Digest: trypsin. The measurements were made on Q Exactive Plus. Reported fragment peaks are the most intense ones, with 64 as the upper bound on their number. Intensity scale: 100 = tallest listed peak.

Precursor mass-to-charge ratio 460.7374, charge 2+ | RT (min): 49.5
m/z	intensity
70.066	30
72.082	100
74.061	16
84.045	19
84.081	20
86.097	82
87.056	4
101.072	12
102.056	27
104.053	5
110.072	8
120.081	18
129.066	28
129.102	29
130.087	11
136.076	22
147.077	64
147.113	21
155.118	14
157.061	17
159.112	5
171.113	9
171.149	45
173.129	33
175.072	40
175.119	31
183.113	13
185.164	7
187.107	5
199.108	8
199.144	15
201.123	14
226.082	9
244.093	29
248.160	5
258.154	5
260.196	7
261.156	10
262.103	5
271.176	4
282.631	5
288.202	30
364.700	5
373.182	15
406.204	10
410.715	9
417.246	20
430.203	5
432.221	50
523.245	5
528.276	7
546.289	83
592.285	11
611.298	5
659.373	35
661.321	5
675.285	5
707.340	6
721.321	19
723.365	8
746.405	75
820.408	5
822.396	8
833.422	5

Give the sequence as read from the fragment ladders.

Neutral precursor mass: 919.460 Da, from m/z 460.7374 at charge 2+.

y ions in order from the C-terminus, measured from water plus a proton (19.018):
y1 175.119: +156.101 = R
y2 288.202: +113.083 = L/I
y3 417.246: +129.044 = E
y4 546.289: +129.043 = E
y5 659.373: +113.084 = L/I
y6 746.405: +87.032 = S
Step from the final y ion to the whole peptide (MH+): 174.06 = possibly A + C, or S + S (order not shown)

b ions: N-terminus first, starting mass one proton (1.007):
b2 175.072: +174.065 = possibly A + C, or S + S (order not shown)
b3 262.103: +87.031 = S

From these steps alone: [174.065 Da]SLEELR. Read L as L or I.

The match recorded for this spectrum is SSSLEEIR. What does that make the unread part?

The gap of 174.065 is SS, calculated 174.064.
Total: 919.461 Da calculated, 919.460 Da from the precursor.

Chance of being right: 0.99
Annotation:
  546.289 y4
  86.097 Imm-L/I
  746.405 y6
  147.077 a2
  175.072 b2
  659.373 y5
  173.129 int(SL-CO)
  175.119 y1
  288.202 y2
  244.093 b3-H2O
  102.056 Imm-E
  417.246 y3
  84.045 Imm-E-H2O
  157.061 b2-H2O
  201.123 int(SL)
  183.113 int(SL-H2O)
  528.276 y4-H2O
  262.103 b3
  364.700 y6-H2O++
  271.176 y2-NH3